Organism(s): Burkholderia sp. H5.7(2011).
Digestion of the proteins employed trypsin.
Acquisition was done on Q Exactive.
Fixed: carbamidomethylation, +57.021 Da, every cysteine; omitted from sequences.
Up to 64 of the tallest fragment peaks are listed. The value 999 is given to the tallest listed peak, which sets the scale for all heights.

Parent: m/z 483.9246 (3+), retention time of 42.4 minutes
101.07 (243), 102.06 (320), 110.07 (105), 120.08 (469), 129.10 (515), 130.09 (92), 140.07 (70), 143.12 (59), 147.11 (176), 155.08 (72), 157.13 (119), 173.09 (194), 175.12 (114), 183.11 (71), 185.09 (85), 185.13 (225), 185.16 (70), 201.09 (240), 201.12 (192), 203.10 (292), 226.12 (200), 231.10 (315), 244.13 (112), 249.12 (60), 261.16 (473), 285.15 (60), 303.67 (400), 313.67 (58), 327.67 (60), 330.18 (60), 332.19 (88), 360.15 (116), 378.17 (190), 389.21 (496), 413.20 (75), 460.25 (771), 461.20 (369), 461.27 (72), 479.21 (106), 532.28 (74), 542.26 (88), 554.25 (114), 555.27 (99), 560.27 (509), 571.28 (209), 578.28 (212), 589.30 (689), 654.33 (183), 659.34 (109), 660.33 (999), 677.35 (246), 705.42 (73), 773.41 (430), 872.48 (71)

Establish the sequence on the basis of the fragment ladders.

Precursor m/z 483.9246, charge 3+, neutral mass 1448.752 Da.

Starting from water plus a proton (19.018), the y series reads from the C-terminus:
y1 147.11: +128.09 = K
y2 261.16: +114.05 = N
y3 332.19: +71.03 = A
y4 389.21: +57.02 = G
y5 460.25: +71.04 = A
y6 589.30: +129.05 = E
y7 660.33: +71.03 = A
y8 773.41: +113.08 = L/I
y9 872.48: +99.07 = V
Going from the last y ion to the whole peptide (MH+): 577.28 = residues not identified by this step

In the b series, reading runs from the N-terminus and begins at a proton (1.007):
b2 231.10: +230.09 = tentatively E + T, or M + V, order unknown
b3 378.17: +147.07 = F
b4 479.21: +101.04 = T
b5 578.28: +99.07 = V
b6 677.35: +99.07 = V

From these steps alone: [gap 230.09]FTVVLAEAGANK. I and L are not distinguished.

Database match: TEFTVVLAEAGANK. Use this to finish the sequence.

The gap of 230.09 is TE, calculated 230.090.
The peptide's calculated mass is 1448.751 Da.

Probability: 99%
Explained peaks: y1 (147.11); y2 (261.16); y3 (332.19); y4 (389.21); y5 (460.25); y6 (589.30); y7 (660.33); y8 (773.41); y9 (872.48); b2 (231.10); b3 (378.17); b4 (479.21); b5 (578.28); b6 (677.35); y1-H2O (129.10); y1-NH3 (130.09); y2-NH3 (244.13); y6-H2O (571.28); b3-H2O (360.15); b4-H2O (461.20); b5-H2O (560.27); b6-H2O (659.34); a2 (203.10); int. LA-CO (157.13); int. AE-CO (173.09); int. TV-H2O (183.11); int. LA (185.13); int. AE (201.09); int. TV (201.12); int. FT (249.12); Imm-E (102.06); Imm-F (120.08)